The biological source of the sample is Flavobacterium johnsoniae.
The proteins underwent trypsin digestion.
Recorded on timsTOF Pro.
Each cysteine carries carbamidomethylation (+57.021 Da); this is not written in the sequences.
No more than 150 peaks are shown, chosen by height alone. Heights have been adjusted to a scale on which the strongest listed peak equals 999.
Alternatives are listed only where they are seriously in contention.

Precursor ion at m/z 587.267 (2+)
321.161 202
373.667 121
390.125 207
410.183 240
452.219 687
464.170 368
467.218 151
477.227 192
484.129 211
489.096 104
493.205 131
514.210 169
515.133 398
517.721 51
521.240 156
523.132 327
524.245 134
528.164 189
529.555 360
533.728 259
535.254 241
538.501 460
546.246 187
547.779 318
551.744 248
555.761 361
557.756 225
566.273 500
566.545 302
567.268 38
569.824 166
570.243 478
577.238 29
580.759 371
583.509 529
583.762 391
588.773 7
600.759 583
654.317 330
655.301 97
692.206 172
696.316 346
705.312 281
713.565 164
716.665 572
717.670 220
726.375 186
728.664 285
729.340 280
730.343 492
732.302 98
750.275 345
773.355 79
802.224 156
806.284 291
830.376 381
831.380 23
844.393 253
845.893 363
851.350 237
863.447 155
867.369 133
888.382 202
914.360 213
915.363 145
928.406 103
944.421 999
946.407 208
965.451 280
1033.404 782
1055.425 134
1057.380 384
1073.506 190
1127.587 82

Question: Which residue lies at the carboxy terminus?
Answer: That is arginine (R).

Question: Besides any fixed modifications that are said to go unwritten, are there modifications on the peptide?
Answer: No.

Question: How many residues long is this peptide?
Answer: It has 9 residues.

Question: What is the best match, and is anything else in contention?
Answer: TQNTYNYNR, 99%

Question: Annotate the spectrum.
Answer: [(452.219, "y3"), (566.273, "y4"), (729.340, "y5"), (830.376, "y6"), (944.421, "y7"), (867.369, "b7-H2O"), (831.380, "y6 iso1")]

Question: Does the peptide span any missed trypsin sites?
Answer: No, none.